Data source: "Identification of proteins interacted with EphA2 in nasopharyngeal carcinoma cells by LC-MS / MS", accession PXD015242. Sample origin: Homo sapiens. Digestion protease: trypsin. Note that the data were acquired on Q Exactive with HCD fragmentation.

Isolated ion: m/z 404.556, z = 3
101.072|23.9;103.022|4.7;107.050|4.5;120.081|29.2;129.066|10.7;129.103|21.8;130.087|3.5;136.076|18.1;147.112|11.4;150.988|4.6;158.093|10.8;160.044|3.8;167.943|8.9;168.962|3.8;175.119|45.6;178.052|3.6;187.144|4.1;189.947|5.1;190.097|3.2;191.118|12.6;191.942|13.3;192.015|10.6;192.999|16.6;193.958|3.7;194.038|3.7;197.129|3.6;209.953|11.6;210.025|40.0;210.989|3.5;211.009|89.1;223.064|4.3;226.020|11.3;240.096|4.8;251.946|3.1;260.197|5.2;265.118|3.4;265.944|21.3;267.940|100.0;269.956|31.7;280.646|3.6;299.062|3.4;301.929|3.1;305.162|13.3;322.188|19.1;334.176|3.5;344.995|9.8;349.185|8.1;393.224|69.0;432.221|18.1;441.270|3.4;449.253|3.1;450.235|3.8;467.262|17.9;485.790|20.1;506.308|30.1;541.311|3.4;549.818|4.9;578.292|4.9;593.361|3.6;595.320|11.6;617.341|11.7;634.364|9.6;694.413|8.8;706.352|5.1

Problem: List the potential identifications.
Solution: {"KGYTQQLAFR": "99%"}

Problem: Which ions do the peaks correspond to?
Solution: y1 175.12, y2 322.19, y3 393.22, y4 506.31, y5 634.36, b3 349.19, b4 450.24, b5 578.29, b6 706.35, y1-NH3 158.09, y2-NH3 305.16, y5-NH3 617.34, b4-H2O 432.22, b5-H2O^2+ 280.65, immonium Q 101.07, immonium F 120.08, immonium Y 136.08

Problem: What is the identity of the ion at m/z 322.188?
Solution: The ion observed at m/z 322.188 is y2. It represents the last 2 residues (FR), charge 1+.